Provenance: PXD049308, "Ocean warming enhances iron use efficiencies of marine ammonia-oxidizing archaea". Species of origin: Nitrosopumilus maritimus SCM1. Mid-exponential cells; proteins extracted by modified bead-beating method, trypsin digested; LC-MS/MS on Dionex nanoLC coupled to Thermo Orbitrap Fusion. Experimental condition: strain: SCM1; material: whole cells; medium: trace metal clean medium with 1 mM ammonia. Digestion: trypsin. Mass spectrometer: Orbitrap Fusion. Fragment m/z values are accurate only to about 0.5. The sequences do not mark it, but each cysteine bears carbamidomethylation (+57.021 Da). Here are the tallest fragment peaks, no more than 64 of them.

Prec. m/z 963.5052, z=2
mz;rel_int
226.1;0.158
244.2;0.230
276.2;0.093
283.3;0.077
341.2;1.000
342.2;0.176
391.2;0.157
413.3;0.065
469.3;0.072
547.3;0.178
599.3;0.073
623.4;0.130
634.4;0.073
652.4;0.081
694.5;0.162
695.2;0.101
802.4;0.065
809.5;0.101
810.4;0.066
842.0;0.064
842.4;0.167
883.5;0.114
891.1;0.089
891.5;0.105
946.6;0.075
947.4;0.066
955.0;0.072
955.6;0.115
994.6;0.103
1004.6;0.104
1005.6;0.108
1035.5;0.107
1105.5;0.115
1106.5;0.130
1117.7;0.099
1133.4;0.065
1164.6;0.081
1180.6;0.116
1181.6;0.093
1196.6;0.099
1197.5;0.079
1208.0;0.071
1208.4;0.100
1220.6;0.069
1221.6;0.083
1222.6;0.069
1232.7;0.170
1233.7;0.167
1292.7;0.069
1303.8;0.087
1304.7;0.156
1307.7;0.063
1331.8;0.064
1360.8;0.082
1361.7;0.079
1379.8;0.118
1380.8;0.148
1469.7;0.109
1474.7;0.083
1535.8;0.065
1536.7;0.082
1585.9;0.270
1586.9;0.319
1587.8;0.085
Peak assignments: 341.2 y3, 1586.9 b15 M+1, 1585.9 b15, 244.2 y2, 547.3 b5, 1232.7 b11, 694.5 y7, 226.1 y2-H2O, 391.2 b3, 623.4 y6, 1379.8 y13, 1035.5 y10, 891.5 b8, 1004.6 b9, 809.5 y8, 1117.7 b10, 276.2 b2, 1303.8 b12, 1360.8 b13, 1164.6 y11, 652.4 b12++, 634.4 b6, 469.3 y4, 1292.7 y12, 810.4 y8 M+1, 1535.8 y15, 842.0 b16++
Peptide call: KFDGVSQEIIDAGPKPPQ
Confidence: confident, 99%
Modified residues: none; Formula: C86H136N22O28; Theoretical neutral mass: 1924.9894 Da; Mass error: +3.3 ppm; Share of listed intensity explained: 54%; Cleavages seen: 14 of 17; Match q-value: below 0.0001; From protein: Phosphoenolpyruvate carboxykinase (ATP) (pckA, A9A589); Taxon: Nitrosopumilus maritimus; Observed mass: 1924.996 Da